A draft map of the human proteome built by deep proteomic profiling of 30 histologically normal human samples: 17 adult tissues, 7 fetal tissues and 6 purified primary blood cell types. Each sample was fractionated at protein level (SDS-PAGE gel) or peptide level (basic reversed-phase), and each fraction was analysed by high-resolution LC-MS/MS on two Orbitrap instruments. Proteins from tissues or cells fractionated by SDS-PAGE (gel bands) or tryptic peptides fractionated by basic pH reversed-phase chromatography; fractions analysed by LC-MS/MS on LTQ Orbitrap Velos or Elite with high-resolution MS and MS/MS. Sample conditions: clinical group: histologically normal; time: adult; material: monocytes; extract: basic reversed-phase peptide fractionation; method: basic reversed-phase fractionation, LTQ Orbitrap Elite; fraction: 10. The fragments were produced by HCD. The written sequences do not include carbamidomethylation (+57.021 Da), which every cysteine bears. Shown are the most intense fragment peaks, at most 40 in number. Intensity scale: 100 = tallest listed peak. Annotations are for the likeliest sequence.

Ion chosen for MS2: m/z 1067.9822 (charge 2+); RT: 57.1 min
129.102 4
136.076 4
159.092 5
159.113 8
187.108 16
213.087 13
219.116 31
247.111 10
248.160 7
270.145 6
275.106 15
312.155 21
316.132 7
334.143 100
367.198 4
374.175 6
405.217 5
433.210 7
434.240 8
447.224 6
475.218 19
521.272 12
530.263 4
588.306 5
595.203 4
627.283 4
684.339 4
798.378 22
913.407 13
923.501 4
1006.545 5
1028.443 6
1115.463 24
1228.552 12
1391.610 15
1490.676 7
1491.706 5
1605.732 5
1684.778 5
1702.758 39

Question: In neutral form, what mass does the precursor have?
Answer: It comes to 2133.950 Da, via (m/z − 1.00728) × 2.

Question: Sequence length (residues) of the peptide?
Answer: 19 residues long.

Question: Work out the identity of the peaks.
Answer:
m/z 129.102: y1-H2O
m/z 136.076: imm(Y)
m/z 159.092: imm(W)
m/z 159.113: a2
m/z 187.108: b2
m/z 213.087: int. PD
m/z 219.116: int. VM[Oxidation]-CO
m/z 247.111: int. VM[Oxidation]
m/z 248.160: y2
m/z 270.145: b3-CH4SO
m/z 312.155: int. VPD
m/z 316.132: b3-H2O
m/z 334.143: b3
m/z 405.217: a4
m/z 433.210: b4
m/z 434.240: y3
m/z 475.218: int. PDVY
m/z 521.272: y4
m/z 530.263: b5
m/z 588.306: int. PDVYI
m/z 627.283: b6-H2O
m/z 684.339: y5
m/z 798.378: y7
m/z 913.407: y8
m/z 1115.463: y10
m/z 1228.552: y11
m/z 1391.610: y12
m/z 1490.676: y13
m/z 1702.758: y15

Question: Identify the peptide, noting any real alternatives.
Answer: {"SVM[Oxidation]VPDVYISDDGGYSWTK": "99%"}